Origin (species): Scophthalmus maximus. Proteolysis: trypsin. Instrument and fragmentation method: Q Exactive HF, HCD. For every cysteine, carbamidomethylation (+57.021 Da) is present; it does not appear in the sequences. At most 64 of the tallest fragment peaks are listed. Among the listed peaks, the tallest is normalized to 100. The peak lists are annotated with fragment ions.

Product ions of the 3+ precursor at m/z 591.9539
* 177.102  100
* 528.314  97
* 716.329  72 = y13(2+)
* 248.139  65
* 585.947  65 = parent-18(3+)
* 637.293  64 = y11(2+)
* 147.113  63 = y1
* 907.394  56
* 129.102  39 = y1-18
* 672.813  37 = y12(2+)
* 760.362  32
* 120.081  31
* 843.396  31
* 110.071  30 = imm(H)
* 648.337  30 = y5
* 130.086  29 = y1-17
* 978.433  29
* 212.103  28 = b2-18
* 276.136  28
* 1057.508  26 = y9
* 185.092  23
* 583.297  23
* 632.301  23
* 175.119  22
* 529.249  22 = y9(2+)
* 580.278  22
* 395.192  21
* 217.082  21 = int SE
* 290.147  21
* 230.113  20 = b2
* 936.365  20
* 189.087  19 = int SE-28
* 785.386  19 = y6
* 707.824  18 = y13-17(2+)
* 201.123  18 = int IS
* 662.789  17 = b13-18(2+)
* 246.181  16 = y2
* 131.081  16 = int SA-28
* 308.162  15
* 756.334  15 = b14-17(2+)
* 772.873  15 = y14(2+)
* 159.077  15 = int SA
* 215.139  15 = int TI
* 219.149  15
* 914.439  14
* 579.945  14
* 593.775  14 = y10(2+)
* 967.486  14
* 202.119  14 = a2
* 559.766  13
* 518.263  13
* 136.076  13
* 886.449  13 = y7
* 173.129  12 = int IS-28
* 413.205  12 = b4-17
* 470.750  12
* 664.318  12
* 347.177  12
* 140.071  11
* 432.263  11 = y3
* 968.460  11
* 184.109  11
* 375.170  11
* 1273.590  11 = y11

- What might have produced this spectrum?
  {"QTISASEGNTHSEWVK": "very strong"}

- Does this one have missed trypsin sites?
  No missed sites.

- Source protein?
  Ras GTPase-activating-like protein IQGAP1 (F2P81_013838, A0A6A4SUJ0), residues 1318 to 1333; it is shared, with other genes numbering 2.

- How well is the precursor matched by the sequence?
  We calculate m/z 591.9516, so the error is +3.9 ppm.